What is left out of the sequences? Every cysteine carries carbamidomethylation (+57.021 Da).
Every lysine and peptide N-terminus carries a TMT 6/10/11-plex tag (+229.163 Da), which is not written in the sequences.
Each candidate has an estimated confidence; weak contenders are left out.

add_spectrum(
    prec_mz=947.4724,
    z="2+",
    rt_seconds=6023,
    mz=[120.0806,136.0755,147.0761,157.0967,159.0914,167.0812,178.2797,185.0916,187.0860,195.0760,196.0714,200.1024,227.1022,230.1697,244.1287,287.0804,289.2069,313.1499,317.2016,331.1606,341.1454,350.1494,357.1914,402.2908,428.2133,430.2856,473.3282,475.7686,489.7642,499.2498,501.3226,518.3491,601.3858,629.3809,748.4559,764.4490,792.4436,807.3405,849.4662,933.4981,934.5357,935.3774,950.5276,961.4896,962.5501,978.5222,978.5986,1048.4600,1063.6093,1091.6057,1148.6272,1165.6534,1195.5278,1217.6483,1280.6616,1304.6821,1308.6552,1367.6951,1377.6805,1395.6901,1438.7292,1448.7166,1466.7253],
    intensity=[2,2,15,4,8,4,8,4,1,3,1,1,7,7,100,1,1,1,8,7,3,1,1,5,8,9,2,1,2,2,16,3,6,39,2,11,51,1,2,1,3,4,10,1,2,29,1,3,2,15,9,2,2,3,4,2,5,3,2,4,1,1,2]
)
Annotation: 136.0755 (immonium Y), 147.0761 (y(1)), 157.0967 (int PS-CO), 159.0914 (immonium W), 167.0812 (int PS-H2O), 185.0916 (int PS), 200.1024 (int AQ), 227.1022 (y(2)-NH3), 230.1697 (intact tag), 244.1287 (y(2)), 289.2069 (a(1)), 313.1499 (y(3)-H2O), 317.2016 (b(1)), 331.1606 (y(3)), 350.1494 (int YW), 357.1914 (int WLG), 402.2908 (a(2)), 428.2133 (y(4)), 430.2856 (b(2)), 473.3282 (a(3)), 499.2498 (y(5)), 501.3226 (b(3)), 601.3858 (a(4)), 629.3809 (b(4)), 764.4490 (a(5)), 792.4436 (b(5)), 950.5276 (a(6)), 961.4896 (b(6)-NH3), 978.5222 (b(6)), 1063.6093 (a(7)), 1091.6057 (b(7)), 1148.6272 (b(8)), 1280.6616 (a(9)), 1308.6552 (b(9)), 1367.6951 (a(10)), 1377.6805 (b(10)-H2O), 1395.6901 (b(10)), 1438.7292 (a(11)), 1448.7166 (b(11)-H2O), 1466.7253 (b(11))
Ranked matches: {"SIAQYWLGCSAPSPQ": "confident"}
Mass error: +0.5 ppm | Share of listed intensity explained: 88% | Protein match: Vitronectin (VTN, A0A8C0T6T8)

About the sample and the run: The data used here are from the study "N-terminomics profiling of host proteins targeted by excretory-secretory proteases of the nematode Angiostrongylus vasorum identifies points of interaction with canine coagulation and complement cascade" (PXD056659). Organisms in this study: Canis lupus familiaris and Angiostrongylus vasorum. Enzymatic digestion was performed using trypsin. MS/MS on Orbitrap Fusion Lumos, fragmentation by HCD.